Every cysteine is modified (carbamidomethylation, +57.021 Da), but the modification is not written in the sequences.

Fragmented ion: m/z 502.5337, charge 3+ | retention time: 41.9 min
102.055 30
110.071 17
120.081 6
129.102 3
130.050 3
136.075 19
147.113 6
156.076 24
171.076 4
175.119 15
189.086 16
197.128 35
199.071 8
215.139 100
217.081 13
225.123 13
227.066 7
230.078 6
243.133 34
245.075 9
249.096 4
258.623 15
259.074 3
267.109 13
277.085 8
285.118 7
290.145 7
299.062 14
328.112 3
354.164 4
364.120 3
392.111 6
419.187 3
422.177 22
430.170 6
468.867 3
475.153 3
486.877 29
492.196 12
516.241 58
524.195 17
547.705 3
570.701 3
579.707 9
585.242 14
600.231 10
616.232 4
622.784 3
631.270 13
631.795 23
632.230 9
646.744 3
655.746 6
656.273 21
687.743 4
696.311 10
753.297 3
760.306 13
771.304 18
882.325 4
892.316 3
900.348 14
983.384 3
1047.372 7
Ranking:
1. LESEM[+15.9949]EDAYHEH: 99%
Modifications: oxidation on M5
Formula: C62H88N16O26S
Explained intensity: 62%
Bonds covered: 9 of 11
Protein match: Splicing factor, proline- and glutamine-rich (SFPQ, P23246)
Protein's organism: Homo sapiens
Observed mass: 1504.579 Da
Order taken from the database: L1-E2, S3-E4
Peak identities:
102.055 30 E immonium
110.071 17 H immonium
120.081 6 none
129.102 3 none
130.050 3 none
136.075 19 Y immonium
147.113 6 none
156.076 24 y1
171.076 4 none
175.119 15 none
189.086 16 internal ES-CO
197.128 35 none
199.071 8 internal ES-H2O
215.139 100 a2
217.081 13 internal ES
225.123 13 b2-H2O
227.066 7 internal ED-H2O
230.078 6 none
243.133 34 b2
245.075 9 internal ED
249.096 4 none
258.623 15 none
259.074 3 internal EM[+15.9949]-H2O
267.109 13 y2-H2O
277.085 8 internal EM[+15.9949]
285.118 7 y2
290.145 7 none
299.062 14 none
328.112 3 none
354.164 4 none
364.120 3 none
392.111 6 internal M[+15.9949]ED
419.187 3 none
422.177 22 y3
430.170 6 internal YHE
468.867 3 none
475.153 3 none
486.877 29 none
492.196 12 y8-CH4SO^2+
516.241 58 none
524.195 17 y8^2+
547.705 3 none
570.701 3 none
579.707 9 y9-H2O^2+
585.242 14 y4
600.231 10 y10-CH4SO^2+
616.232 4 none
622.784 3 none
631.270 13 none
631.795 23 none
632.230 9 y10^2+
646.744 3 none
655.746 6 none
656.273 21 y5
687.743 4 y11-H2O^2+
696.311 10 none
753.297 3 y6-H2O
760.306 13 none
771.304 18 y6
882.325 4 y7-H2O
892.316 3 none
900.348 14 y7
983.384 3 y8-CH4SO
1047.372 7 y8

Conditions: The sample comes from Homo sapiens. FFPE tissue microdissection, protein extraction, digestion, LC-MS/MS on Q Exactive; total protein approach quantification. Conditions of this sample: material: colorectal tissue, microdissected cells (FFPE); clinical group: normal mucosa. Fragmentation technique: HCD.